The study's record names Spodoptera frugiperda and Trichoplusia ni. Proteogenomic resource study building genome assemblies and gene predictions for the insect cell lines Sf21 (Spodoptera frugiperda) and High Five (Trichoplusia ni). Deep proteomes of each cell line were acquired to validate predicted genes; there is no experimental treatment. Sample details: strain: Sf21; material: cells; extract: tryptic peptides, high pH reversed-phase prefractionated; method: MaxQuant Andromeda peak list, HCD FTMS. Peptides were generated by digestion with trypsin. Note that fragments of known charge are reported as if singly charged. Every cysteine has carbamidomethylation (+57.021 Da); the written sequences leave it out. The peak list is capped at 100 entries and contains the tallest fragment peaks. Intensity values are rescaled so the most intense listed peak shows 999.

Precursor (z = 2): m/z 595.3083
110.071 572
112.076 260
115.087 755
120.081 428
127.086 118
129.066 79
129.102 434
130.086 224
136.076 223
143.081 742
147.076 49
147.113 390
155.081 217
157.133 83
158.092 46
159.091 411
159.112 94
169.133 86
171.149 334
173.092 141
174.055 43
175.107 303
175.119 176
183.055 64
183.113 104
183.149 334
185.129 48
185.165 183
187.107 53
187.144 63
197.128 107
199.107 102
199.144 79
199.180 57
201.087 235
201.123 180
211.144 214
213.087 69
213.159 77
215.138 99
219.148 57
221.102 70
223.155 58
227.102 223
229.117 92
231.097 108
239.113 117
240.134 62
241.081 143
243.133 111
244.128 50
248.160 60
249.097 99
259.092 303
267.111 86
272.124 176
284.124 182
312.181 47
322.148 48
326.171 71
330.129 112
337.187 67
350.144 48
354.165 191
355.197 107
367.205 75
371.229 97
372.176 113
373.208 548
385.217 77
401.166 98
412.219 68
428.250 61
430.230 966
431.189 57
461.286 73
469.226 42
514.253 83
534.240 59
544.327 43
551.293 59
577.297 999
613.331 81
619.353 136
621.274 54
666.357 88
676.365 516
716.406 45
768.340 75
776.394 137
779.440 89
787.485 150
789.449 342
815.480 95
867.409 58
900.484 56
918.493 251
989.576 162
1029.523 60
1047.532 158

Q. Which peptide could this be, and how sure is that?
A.
  AAEELVFGPEK: 0.99

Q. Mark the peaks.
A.
- y5, 577.297
- y4, 430.230
- a2, 115.087
- b2, 143.081
- y3, 373.208
- y6, 676.365
- y1-H2O, 129.102
- immonium F, 120.081
- y1, 147.113
- y7, 789.449
- EE internal, 259.092
- y8, 918.493
- AE internal, 201.087
- y1-NH3, 130.086
- PE internal, 227.102
- GP internal, 155.081
- EEL-H2O internal, 354.165
- LV-CO internal, 185.165
- GPE internal, 284.124
- b3, 272.124
- y9, 1047.532
- EE-H2O internal, 241.081
- AE-CO internal, 173.092
- GP-CO internal, 127.086
- EEL internal, 372.176
- AEE internal, 330.129
- EL internal, 243.133
- EE-CO internal, 231.097
- y3-H2O, 355.197
- PE-CO internal, 199.107
- EL-CO internal, 215.138
- b4, 401.166
- b5, 514.253
- LV internal, 213.159
- y4-H2O, 412.219
- y9-H2O, 1029.523
- FGPE internal, 431.189
- y8-H2O, 900.484
- a3, 244.128

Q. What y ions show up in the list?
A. y1, y3, y4, y5, y6, y7, y8 and y9.

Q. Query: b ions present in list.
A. b2, b3, b4 and b5.

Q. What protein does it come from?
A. ATP-dependent zinc metalloprotease YME1L (LOC118279743, A0A9R0E2W7, Spodoptera frugiperda), residues 616 to 626; it is shared, with other genes numbering 1.

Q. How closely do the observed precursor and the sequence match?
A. m/z calculated: 595.3086. Resulting error: -0.5 ppm.